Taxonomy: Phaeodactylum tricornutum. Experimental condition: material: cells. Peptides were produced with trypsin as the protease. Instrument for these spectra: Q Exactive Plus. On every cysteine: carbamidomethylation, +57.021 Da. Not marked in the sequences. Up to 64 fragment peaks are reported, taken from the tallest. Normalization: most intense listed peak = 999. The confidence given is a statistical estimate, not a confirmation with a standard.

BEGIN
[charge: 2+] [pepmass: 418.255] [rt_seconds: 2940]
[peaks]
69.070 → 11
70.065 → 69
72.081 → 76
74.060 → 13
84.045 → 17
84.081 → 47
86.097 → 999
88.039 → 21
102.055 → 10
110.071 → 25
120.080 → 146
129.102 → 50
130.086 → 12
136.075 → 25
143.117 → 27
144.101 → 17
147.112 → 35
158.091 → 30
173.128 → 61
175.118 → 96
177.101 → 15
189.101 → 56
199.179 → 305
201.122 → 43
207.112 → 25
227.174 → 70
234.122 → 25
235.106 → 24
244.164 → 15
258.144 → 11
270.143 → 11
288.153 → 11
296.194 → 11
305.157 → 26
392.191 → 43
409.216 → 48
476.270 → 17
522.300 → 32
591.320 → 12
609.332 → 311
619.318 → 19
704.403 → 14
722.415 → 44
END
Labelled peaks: 175.118 (y1) | 409.216 (y3) | 522.300 (y4) | 609.332 (y5) | 722.415 (y6) | 227.174 (b2) | 158.091 (y1-NH3) | 305.157 (y2-NH3) | 392.191 (y3-NH3) | 591.320 (y5-H2O) | 704.403 (y6-H2O) | 296.194 (b3-H2O) | 199.179 (a2) | 173.128 (internal LS-CO) | 201.122 (internal LS) | 207.112 (internal SF-CO) | 235.106 (internal SF) | 270.143 (internal SIS-H2O) | 288.153 (internal SIS) | 86.097 (imm. L/I) | 120.080 (imm. F)
Possible sequences:
  LLSISFR (99%)
Calculated monoisotopic mass: 834.4963 Da
Matched intensity: 79%
Bond coverage: 5 of 6
Species: Phaeodactylum tricornutum
Precursor neutral mass: 834.495 Da
Residues the ladder does not order: S5-F6